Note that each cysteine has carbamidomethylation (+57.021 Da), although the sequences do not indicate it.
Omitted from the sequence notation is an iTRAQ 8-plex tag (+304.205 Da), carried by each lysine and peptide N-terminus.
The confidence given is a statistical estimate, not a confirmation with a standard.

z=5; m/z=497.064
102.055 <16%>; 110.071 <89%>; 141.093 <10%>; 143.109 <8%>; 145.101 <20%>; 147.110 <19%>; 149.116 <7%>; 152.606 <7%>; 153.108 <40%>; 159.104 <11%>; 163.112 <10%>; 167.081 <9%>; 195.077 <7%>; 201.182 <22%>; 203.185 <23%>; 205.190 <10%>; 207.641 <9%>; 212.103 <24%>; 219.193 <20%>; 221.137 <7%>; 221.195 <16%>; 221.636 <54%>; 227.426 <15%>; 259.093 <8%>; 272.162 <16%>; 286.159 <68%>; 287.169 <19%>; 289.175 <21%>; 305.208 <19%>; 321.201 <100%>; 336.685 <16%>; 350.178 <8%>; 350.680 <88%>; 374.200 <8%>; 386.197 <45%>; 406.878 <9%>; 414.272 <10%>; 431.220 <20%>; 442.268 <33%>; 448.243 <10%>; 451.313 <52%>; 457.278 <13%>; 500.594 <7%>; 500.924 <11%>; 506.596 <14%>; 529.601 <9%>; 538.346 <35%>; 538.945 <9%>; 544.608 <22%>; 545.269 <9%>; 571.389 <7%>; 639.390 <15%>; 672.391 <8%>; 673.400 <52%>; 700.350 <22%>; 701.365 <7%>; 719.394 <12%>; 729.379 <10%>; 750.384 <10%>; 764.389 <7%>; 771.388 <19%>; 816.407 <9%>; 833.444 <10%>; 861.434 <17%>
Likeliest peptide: HEEAPGHRPTTNPNTSK (almost certain)
Formula: C91[13C]14H169N33[15N]2O34; Calculated monoisotopic mass: 2480.2982 Da; Matched intensity: 49%; Cleavages seen: 10 of 16; Observed mass: 2480.284 Da
Assignments: immonium H = 110.071; b3 2+ = 350.680; b2 2+ = 286.159; b1 2+ = 221.636; y1 = 451.313; b4 2+ = 386.197; y2 = 538.346; b1 = 442.268; NP internal = 212.103; b12 3+ = 544.608; b3 = 700.350; intact tag = 305.208; b4 = 771.388; immonium E = 102.055; y3 = 639.390; b11 3+ = 506.596; a1 = 414.272; b11-H2O 2+ = 750.384; b12 2+ = 816.407; b8 3+ = 406.878; EE internal = 259.093

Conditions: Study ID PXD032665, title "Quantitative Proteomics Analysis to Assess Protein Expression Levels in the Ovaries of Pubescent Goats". The sample comes from Capra hircus. Sample details: strain: Anhui white goat; material: ovary; itraq mix: prepubertal and pubertal ovaries. Proteolysis was carried out with trypsin. Tandem mass spectra were obtained on Q Exactive HF.